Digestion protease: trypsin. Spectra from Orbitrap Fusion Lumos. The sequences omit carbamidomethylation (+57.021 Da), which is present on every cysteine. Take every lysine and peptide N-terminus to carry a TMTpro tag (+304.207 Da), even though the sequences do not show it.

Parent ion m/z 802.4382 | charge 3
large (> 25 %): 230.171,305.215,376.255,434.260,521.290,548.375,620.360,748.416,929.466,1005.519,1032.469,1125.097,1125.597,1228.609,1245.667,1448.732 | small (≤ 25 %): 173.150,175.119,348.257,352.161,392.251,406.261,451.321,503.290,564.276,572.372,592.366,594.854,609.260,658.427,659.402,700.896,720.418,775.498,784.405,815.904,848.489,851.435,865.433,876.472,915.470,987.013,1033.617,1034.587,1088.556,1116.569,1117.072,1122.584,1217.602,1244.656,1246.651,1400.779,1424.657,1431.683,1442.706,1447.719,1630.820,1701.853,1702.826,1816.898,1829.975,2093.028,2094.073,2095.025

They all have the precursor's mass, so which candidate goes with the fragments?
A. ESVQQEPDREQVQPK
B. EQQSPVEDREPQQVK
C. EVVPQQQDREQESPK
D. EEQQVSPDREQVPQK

Answer: A
Number of matched b and y ions: 17 for A, 4 for B, 4 for C and 11 for D.

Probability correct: 99%
Peaks accounted for: 305.215: intact tag, 406.261: a1, 434.260: b1, 451.321: y1, 521.290: b2, 548.375: y2, 592.366: a3, 594.854: y7^2, 620.360: b3, 658.427: y3-18, 659.402: y3-17, 700.896: y9^2, 720.418: a4, 748.416: b4, 775.498: y4, 815.904: b11^2, 865.433: b12^2, 876.472: b5, 929.466: b13^2, 1005.519: b6, 1217.602: b8, 1400.779: y9, 1630.820: b11